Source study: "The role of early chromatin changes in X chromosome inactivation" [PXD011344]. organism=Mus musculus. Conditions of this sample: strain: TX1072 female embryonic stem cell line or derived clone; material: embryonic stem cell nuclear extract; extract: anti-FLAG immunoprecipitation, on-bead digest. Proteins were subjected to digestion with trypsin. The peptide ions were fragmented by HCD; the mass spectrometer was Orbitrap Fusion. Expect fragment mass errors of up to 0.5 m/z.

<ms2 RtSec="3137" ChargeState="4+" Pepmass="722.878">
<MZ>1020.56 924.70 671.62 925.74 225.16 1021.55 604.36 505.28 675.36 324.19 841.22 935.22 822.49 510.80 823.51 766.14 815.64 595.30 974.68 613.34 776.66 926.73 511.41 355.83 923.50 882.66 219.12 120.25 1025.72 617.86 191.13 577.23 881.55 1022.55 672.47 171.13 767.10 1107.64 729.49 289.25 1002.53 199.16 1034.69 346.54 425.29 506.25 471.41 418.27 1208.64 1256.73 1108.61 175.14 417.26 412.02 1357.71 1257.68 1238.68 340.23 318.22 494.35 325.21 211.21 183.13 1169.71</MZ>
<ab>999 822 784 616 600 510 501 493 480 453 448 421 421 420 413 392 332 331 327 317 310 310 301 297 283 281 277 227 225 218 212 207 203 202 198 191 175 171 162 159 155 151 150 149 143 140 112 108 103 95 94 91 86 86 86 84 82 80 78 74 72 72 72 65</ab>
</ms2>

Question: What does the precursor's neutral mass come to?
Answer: Computed: 2887.483 Da. Method: (m/z − 1.00728) × 4.

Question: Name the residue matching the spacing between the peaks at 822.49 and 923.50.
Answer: Taking the difference yields 101.01, in agreement with threonine (T), residue mass 101.05.

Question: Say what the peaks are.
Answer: y1 at 175.14, y2 at 289.25, y3 at 418.27, y4 at 505.28, y5 at 604.36, y6 at 675.36, y7 at 822.49, y8 at 923.50, y9 at 1020.56, y9^2 at 510.80, y11 at 1208.64, b2 at 225.16, b3 at 324.19, b4 at 425.29, b6 at 613.34, b7^2 at 355.83, b13^2 at 671.62, b15^2 at 776.66, b16^2 at 841.22, b18^2 at 935.22, b26^2 at 1357.71, y9-18 at 1002.53, b5-18 at 494.35, b17-18^2 at 882.66, b19-18^2 at 974.68, y7^2 or b8^2 at 412.02, y10 or b21^2 at 1107.64, F immonium at 120.25, y4 isotope at 506.25, y9 isotope at 1021.55

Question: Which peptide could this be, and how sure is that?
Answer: SHVTSTPIPRPPAPLETSPTFAVSENR (prob. 99%)